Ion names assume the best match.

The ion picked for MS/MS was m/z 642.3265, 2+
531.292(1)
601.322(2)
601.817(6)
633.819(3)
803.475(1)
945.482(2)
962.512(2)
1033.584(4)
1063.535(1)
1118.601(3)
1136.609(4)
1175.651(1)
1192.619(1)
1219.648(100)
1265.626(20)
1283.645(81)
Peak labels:
| m/z | ion |
|---|---|
| 531.292 | b9++ |
| 633.819 | precursor-NH3++ |
| 945.482 | b8-NH3+ |
| 962.512 | b8+ |
| 1118.601 | b10+ |
| 1283.645 | precursor+ |
Rank 1: RPRHQGVMVGM[Oxidation], probability 90%
Modifications: oxidation on M11; Error: -0.2 ppm; Bonds covered: 3 of 10; Measured neutral mass: 1282.638 Da; Order not shown by the fragments: R1-M8

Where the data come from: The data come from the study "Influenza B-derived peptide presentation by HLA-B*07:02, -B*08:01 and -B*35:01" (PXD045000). The specimen is from Homo sapiens. Cryomilled cell lysis, HLA-I immunoaffinity purification with W6/32, acid elution, RP-HPLC fractionation pooled into 9 pools, iRT peptides spiked; DDA LC-MS/MS on Q Exactive Plus. Conditions of this sample: strain: C1R.B*07:02; material: B-lymphoblastoid cells; genotype: transfected with HLA-B*07:02; treatment: uninfected; extract: HLA class I peptides immunopurified with W6/32 antibody; fraction: pool 4. Protease: none.